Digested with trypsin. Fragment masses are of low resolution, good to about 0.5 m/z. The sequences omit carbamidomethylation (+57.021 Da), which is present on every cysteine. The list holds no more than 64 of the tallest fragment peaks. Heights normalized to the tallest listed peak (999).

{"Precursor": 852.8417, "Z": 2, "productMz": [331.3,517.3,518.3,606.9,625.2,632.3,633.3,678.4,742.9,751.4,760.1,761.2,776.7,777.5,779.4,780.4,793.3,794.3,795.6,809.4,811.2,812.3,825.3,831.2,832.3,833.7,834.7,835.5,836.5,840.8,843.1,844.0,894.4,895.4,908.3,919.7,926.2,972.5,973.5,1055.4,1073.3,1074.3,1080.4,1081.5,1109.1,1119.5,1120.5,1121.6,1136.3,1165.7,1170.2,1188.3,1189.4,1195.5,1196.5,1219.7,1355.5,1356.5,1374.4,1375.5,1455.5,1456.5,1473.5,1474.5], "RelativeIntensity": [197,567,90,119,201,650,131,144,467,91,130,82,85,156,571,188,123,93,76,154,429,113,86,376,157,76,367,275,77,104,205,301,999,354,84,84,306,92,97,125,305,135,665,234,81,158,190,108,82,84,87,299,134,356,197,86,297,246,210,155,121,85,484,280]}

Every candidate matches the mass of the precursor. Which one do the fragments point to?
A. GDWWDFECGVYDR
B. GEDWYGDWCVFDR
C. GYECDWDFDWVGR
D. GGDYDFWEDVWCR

C, namely GYECDWDFDWVGR. Number of matched b and y ions: 0 for A, 1 for B, 17 for C and 1 for D.

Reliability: almost certain, 99%
Peak annotations: 331.3: y3; 517.3: y4; 632.3: y5; 779.4: y6; 894.4: y7; 1080.4: y8; 1195.5: y9; 1355.5: y10; 678.4: y10++; 742.9: y11++; 625.2: b5; 811.2: b6; 926.2: b7; 1073.3: b8; 1188.3: b9; 1374.4: b10; 1473.5: b11; 793.3: b6-H2O; 908.3: b7-H2O; 1055.4: b8-H2O; 1455.5: b11-H2O; 844.0: precursor-H2O++; 518.3: y4 iso1; 633.3: y5 iso1; 780.4: y6 iso1; 812.3: b6 iso1; 895.4: y7 iso1; 1074.3: b8 iso1; 1081.5: y8 iso1; 1189.4: b9 iso1; 1196.5: y9 iso1; 1356.5: y10 iso1; 1375.5: b10 iso1; 1456.5: b11-H2O iso1; 1474.5: b11 iso1